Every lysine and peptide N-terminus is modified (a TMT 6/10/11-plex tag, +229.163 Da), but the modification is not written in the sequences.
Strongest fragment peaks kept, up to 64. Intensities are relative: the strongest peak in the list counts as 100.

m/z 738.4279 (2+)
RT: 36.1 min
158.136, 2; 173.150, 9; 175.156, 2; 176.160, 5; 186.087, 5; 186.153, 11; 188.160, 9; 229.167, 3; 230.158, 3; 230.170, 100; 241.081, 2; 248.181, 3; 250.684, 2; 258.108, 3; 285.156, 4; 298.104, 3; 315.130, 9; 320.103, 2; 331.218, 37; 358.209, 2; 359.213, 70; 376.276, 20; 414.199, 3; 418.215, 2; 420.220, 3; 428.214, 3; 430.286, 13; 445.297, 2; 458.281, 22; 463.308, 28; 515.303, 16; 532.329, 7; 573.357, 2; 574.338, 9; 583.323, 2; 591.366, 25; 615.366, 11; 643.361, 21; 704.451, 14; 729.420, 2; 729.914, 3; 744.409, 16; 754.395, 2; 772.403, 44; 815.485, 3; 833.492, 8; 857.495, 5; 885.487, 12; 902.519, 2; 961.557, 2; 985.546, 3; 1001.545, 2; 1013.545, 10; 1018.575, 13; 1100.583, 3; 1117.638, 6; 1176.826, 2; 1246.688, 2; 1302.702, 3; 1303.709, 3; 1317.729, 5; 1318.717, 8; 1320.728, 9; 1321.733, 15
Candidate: EVGQEIQSK - 0.99
Elemental formula: C58[13C]8H112N14[15N]2O21; Theoretical neutral mass: 1474.8397 Da; Error: +1.0 ppm; Intensity explained: 82%; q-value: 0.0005; Protein match: Oleosin (KIW84_035287, A0A9D4Y0S6); Species: Pisum sativum
Peaks accounted for:
158.136, 2 <none>; 173.150, 9 <none>; 175.156, 2 <none>; 176.160, 5 <none>; 186.087, 5 <internal-GQ>; 186.153, 11 <none>; 188.160, 9 <none>; 229.167, 3 <none>; 230.158, 3 <none>; 230.170, 100 <whole tag>; 241.081, 2 <none>; 248.181, 3 <none>; 250.684, 2 <none>; 258.108, 3 <internal-QE>; 285.156, 4 <internal-VGQ>; 298.104, 3 <none>; 315.130, 9 <internal-GQE>; 320.103, 2 <none>; 331.218, 37 <a1>; 358.209, 2 <none>; 359.213, 70 <b1>; 376.276, 20 <y1>; 414.199, 3 <internal-VGQE>; 418.215, 2 <none>; 420.220, 3 <none>; 428.214, 3 <internal-GQEI>; 430.286, 13 <a2>; 445.297, 2 <y2-H2O>; 458.281, 22 <b2>; 463.308, 28 <y2>; 515.303, 16 <b3>; 532.329, 7 <none>; 573.357, 2 <y3-H2O>; 574.338, 9 <y3-NH3>; 583.323, 2 <none>; 591.366, 25 <y3>; 615.366, 11 <a4>; 643.361, 21 <b4>; 704.451, 14 <y4>; 729.420, 2 <prec-H2O++>; 729.914, 3 <prec-NH3++>; 744.409, 16 <a5>; 754.395, 2 <b5-H2O>; 772.403, 44 <b5>; 815.485, 3 <y5-H2O>; 833.492, 8 <y5>; 857.495, 5 <a6>; 885.487, 12 <b6>; 902.519, 2 <none>; 961.557, 2 <y6>; 985.546, 3 <a7>; 1001.545, 2 <y7-NH3>; 1013.545, 10 <b7>; 1018.575, 13 <y7>; 1100.583, 3 <b8>; 1117.638, 6 <y8>; 1176.826, 2 <none>; 1246.688, 2 <none>; 1302.702, 3 <none>; 1303.709, 3 <none>; 1317.729, 5 <none>; 1318.717, 8 <none>; 1320.728, 9 <none>; 1321.733, 15 <none>

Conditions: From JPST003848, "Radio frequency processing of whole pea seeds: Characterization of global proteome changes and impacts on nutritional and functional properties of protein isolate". Source species: Lathyrus oleraceus subsp. oleraceus. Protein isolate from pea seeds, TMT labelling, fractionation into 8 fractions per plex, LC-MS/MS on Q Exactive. Recorded for this sample: material: seed protein isolate. The protein sample was treated with trypsin for digestion. Measured on Q Exactive (HCD).